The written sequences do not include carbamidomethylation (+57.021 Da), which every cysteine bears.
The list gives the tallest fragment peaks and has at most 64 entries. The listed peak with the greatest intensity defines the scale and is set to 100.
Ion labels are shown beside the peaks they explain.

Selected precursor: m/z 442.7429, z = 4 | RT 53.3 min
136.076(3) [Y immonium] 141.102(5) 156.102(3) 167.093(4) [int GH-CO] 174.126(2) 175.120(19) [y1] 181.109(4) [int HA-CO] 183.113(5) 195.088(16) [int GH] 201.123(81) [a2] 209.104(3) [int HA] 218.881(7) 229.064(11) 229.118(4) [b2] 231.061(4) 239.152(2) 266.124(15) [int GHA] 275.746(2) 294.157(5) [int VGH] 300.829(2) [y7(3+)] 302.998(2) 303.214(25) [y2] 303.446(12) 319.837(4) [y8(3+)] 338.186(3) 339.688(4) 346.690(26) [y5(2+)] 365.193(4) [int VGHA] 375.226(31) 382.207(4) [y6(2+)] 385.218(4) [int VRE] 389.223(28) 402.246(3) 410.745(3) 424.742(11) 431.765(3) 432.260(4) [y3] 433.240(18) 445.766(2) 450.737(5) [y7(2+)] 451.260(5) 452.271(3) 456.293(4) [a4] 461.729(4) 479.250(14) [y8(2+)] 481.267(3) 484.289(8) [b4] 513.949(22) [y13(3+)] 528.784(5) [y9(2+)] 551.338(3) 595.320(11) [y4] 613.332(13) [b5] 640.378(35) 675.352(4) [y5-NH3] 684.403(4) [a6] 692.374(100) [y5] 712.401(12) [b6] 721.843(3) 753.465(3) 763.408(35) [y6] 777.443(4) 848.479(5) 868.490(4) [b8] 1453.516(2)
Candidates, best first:
* DLVREVVGHAPYEKR	confident
PTMs: none | Calculated mass: 1766.9428 Da | Precursor error: -0.2 ppm | Share of listed intensity explained: 67% | Bond coverage: 12 of 14 | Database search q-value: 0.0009 | Protein match: 60S ribosomal protein L36 (Dvir\GJ14783, B4MEG0)

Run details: Organism of origin: Drosophila virilis. The sample: treatment: FLAG-only control pull-down; extract: anti-FLAG affinity purification, on-bead tryptic digest. Proteins were digested with trypsin. Recorded with HCD fragmentation (instrument: Q Exactive HF).